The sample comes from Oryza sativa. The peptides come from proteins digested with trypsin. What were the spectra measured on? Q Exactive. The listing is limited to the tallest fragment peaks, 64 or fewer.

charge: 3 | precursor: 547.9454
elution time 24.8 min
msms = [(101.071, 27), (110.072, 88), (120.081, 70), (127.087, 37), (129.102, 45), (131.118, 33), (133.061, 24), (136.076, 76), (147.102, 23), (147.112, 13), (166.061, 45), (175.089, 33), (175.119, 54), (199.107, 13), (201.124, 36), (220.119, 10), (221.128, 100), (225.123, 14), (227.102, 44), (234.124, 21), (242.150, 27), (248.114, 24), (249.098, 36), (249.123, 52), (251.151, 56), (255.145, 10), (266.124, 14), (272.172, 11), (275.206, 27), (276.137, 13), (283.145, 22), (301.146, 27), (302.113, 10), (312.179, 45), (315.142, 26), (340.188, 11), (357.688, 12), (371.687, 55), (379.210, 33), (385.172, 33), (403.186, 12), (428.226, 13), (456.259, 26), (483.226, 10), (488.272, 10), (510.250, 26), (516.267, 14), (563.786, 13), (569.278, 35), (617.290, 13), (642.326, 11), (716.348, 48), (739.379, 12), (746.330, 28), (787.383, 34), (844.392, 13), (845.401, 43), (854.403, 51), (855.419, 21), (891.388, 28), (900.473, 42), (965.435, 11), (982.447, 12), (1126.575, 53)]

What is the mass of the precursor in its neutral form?
Result 1640.814 Da; calc: (m/z − 1.00728) × 3.

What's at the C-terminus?
Arginine (R).

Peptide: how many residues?
Length: 13 residues.

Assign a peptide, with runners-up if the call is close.
1. IHQHPELAFQEHR (high)

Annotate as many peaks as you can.
immonium Q at 101.071; immonium H at 110.072; immonium F at 120.081; y1 at 175.119; b2 at 251.151; y4-H2O^2 at 276.137; y2 at 312.179; int PEL at 340.188; b6^2 at 371.687; b3 at 379.210; int HQH at 403.186; b7^2 at 428.226; a4 at 488.272; y12^3 at 510.250; b4 at 516.267; y9^2 at 563.786; y4 at 569.278; y5 at 716.348; y6 at 787.383; y7 at 900.473; y9 at 1126.575